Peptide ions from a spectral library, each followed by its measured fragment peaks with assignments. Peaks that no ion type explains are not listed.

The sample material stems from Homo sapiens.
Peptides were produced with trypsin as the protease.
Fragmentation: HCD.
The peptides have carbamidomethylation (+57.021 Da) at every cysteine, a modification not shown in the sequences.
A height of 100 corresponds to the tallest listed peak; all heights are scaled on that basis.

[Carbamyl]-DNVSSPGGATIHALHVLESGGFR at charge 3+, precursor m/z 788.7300
909.984/100(y18++)  273.083/93(b2+)  997.018/52(y20++)  372.152/43(b3+)  344.157/38(a3+)  1001.517/35(y9+)  120.081/32(imm F)  1322.698/31(y12+)  954.001/27(y19++ iso1)  765.389/26(y7+)
1185.638/26(y11+)  1114.602/21(y10+)  953.500/21(y19++)  864.459/19(y8+)  523.264/18(y5+)  159.040/15(b1+)  861.458/15(y17++)  175.119/14(y1+)  283.141/14(internal PGGA)  441.172/13(b4-H2O+)
661.853/12(y12++)  652.306/12(y6+)  255.073/11(b2-H2O+)
Certainty: almost certain, 99%